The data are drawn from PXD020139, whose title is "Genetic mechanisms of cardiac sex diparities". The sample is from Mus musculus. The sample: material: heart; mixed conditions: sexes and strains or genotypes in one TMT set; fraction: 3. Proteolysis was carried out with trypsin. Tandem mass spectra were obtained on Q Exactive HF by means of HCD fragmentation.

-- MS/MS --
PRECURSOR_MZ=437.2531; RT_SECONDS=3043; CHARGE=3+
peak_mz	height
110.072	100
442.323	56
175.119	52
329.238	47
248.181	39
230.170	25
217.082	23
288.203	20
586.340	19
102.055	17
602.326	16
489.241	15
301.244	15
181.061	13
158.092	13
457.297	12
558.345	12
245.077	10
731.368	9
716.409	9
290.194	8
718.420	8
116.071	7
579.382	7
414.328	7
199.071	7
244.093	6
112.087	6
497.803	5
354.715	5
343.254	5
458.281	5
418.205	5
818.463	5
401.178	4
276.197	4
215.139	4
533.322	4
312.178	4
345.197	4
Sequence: [+229.1629]-VIHELANER
Certainty: 0.99
Modifications: a TMT 6/10/11-plex tag on the N-terminus
Formula: C54[13C]4H97N16[15N]O17
Calculated mass: 1308.7353 Da
Matched intensity: 65%
Bonds covered: 7 of 8
Protein: DNA topoisomerase 2-beta (Top2b, Q64511)
Protein positions: 297-305
Protein's organism: Mus musculus
Measured neutral mass: 1308.737 Da
Interpreted peaks:
m/z 102.055: immonium E
m/z 110.072: immonium H
m/z 112.087: immonium R-NH3
m/z 158.092: y(1)-NH3
m/z 175.119: y(1)
m/z 230.170: cleaved tag
m/z 244.093: int NE
m/z 290.194: b(3)++
m/z 301.244: a(1)
m/z 329.238: b(1)
m/z 354.715: b(4)++
m/z 401.178: y(3)-NH3
m/z 414.328: a(2)
m/z 418.205: y(3)
m/z 442.323: b(2)
m/z 489.241: y(4)
m/z 579.382: b(3)
m/z 602.326: y(5)
m/z 731.368: y(6)